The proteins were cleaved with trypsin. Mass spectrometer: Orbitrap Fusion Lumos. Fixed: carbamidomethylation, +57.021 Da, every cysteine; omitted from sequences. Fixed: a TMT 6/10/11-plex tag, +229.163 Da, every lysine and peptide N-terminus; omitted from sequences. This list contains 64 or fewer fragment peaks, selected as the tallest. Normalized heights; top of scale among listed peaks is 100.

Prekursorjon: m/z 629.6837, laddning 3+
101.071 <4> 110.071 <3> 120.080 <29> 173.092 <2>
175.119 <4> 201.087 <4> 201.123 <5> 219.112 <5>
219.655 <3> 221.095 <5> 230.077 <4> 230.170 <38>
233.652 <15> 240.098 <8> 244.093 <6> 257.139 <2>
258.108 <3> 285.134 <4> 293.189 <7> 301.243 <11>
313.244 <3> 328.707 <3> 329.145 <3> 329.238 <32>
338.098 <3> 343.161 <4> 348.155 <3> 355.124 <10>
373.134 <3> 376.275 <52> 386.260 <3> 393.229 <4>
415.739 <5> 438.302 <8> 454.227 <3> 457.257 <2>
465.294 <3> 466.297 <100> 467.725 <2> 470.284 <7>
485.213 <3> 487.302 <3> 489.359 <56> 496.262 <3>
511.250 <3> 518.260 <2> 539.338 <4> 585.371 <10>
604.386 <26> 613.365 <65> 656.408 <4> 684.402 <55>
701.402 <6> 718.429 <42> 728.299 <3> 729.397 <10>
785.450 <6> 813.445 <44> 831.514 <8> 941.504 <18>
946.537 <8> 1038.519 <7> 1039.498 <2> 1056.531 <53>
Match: VHFAEQDINDLK
Estimated probability: 99%
PTMs: only the fixed ones
Formula: C79[13C]8H137N19[15N]2O25
Calculated mass: 1886.0304 Da
Intensity explained: 89%
Cleavages seen: 11 of 11
Peak assignments:
mz,ion
101.07,Q immonium
110.07,H immonium
120.08,F immonium
173.09,int AE-28
201.09,int AE
219.11,int FA
230.08,int ND
230.17,cleaved tag
233.65,b2^2
240.10,int EQ-18
244.09,int QD
257.14,int HF-28
258.11,int EQ
285.13,int HF
301.24,a1
329.15,int AEQ
329.24,b1
343.16,int DIN
348.16,int FAE
355.12,int EQD-18
373.13,int EQD
376.28,y1
438.30,a2
466.30,b2
485.21,int HFAE
489.36,y2
585.37,a3
604.39,y3
613.37,b3
656.41,a4
684.40,b4
701.40,y4-17
718.43,y4
785.45,a5
813.45,b5
831.51,y5
941.50,b6
946.54,y6
1038.52,b7-18
1039.50,b7-17
1056.53,b7